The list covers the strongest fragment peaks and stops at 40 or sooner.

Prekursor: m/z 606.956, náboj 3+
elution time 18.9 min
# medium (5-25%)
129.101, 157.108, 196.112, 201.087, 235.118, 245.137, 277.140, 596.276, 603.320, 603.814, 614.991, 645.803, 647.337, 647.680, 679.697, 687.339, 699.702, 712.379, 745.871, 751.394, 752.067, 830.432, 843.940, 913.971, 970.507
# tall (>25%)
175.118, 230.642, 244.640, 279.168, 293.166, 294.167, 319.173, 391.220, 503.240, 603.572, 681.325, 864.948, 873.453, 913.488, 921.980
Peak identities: 175.12 (y(1)), 319.17 (y(3)), 503.24 (y(9)^2), 596.28 (y(11)^2), 645.80 (y(12)^2), 681.33 (y(13)^2), 201.09 (b(2)), 157.11 (y(1)-H2O)
Suggested sequence: AEEKAVADTRDQADGSR
Assignment confidence: 90%
Mods: none | Molecular formula: C71H119N25O31 | Monoisotopic mass: 1817.8504 Da | Bonds covered: 7 of 16 | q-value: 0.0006 | From protein: Polymeric immunoglobulin receptor (PIGR, P01833)

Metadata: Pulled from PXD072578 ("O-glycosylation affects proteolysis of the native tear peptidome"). This one is from Homo sapiens. Sample conditions: material: tear fluid; extract: endogenous peptides (10 kDa filtrate). Prep note: protease digestion skipped. Fragmentation: HCD; instrument: Orbitrap Eclipse.